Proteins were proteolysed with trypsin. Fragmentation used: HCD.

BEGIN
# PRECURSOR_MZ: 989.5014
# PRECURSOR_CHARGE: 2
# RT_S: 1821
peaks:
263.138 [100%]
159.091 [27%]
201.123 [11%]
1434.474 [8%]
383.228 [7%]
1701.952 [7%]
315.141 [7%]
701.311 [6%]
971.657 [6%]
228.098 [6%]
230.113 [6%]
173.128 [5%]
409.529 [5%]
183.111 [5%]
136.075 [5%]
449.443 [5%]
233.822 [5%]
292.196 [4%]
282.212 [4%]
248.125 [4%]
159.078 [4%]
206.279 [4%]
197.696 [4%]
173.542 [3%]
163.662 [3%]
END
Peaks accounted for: {"y2": 263.138, "imm. W": 159.091, "b2": 201.123, "int. TQ": 230.113, "a2": 173.128, "b2-H2O": 183.111, "int. AS": 159.078}
Suggested sequence: VTVSLWQGETQVASGTAPF - 0.60
Observed mass: 1976.988 Da